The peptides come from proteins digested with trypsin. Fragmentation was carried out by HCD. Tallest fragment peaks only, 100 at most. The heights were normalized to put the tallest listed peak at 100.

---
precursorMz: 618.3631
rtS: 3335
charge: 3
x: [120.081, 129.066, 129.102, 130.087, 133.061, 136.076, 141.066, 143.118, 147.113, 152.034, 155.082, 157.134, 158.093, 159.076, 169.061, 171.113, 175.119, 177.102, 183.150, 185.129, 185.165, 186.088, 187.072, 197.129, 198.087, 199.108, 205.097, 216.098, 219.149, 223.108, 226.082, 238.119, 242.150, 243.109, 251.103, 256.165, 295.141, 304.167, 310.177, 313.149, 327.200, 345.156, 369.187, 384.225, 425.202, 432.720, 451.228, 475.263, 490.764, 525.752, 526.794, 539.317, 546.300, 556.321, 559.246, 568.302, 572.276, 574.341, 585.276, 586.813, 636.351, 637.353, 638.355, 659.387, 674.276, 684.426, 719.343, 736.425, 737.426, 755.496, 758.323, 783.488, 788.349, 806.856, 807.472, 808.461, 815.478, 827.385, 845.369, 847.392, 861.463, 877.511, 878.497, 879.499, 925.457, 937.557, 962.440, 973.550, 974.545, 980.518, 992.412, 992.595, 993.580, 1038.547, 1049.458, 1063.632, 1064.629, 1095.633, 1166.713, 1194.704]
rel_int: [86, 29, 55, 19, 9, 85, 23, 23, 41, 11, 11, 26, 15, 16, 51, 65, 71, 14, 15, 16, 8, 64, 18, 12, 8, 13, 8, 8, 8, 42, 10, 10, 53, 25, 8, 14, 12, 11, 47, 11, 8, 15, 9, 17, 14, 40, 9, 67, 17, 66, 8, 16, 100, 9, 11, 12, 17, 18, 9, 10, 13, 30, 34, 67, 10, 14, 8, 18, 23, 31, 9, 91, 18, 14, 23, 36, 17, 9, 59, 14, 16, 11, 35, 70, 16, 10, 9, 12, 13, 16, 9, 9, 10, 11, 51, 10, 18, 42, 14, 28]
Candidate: VFIRPAVPGTGVIAGGSVR - 99%
PTMs: none | Formula: C84H141N25O22 | Calculated mass: 1852.0683 Da | Cleavages seen: 11 of 18 | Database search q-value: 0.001 | Measured neutral mass: 1852.067 Da
Assigned peaks:
120.081	Imm-F
158.093	y1-NH3+
175.119	y1+
186.088	internal AGG
198.087	internal GTG-H2O
216.098	internal GTG
219.149	a2+
242.150	internal IAG
313.149	internal PGTG
475.263	y5+
526.794	y12-H2O++
539.317	b11-H2O++
546.300	y6+
659.387	y7+
684.426	b6+
755.496	a7+
783.488	b7+
815.478	y9+
877.511	y18++
937.557	b9+
973.550	y11+
974.545	y11+ isotope
1095.633	b11+
1166.713	a12+
1194.704	b12+